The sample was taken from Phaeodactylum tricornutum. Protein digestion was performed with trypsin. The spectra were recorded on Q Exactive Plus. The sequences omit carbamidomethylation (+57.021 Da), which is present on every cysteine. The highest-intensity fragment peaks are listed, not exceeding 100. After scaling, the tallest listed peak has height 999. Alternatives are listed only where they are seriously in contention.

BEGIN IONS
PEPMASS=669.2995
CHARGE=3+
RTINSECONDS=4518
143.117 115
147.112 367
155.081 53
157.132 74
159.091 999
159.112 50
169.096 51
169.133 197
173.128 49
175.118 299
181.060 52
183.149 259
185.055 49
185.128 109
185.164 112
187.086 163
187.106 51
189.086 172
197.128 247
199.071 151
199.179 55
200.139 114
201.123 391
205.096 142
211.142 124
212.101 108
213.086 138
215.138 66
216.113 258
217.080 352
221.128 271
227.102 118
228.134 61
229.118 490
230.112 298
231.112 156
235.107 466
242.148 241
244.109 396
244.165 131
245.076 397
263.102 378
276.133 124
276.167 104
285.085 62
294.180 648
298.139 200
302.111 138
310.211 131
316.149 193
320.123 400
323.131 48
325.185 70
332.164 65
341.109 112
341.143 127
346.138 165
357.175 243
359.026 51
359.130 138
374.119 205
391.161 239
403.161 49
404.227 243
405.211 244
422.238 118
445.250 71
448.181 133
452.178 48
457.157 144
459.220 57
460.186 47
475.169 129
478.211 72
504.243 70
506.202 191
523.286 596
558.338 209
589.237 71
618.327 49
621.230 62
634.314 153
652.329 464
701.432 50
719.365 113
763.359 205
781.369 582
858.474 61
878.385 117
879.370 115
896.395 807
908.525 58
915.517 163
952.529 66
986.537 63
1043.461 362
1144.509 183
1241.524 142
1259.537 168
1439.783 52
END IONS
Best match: GAIDFGWDTFDEETQFK
ID confidence: near certain
Competing matches: none close
Modifications: none; Monoisotopic mass: 2004.8741 Da; Precursor error: +1.3 ppm; Cleavages seen: 13 of 16; Specificity: one end was not made by the enzyme
Fragment annotation: immonium W 159.091 | y7+ 896.395 | y2+ 294.180 | y4+ 523.286 | y6+ 781.369 | y5+ 652.329 | internal DFG 320.123 | y1+ 147.112 | y8+ 1043.461 | y3-NH3+ 405.211 | b4+ 357.175 | y3-H2O+ 404.227 | b3+ 242.148 | internal DEE 374.119 | y6-H2O+ 763.359 | internal DFGW 506.202 | y9+ 1144.509 | y10+ 1259.537 | y5-H2O+ 634.314 | y10-H2O+ 1241.524 | y3+ 422.238 | y7-H2O+ 878.385 | y7-NH3+ 879.370 | y2-H2O+ 276.167 | b5+ 504.243 | internal WDT 403.161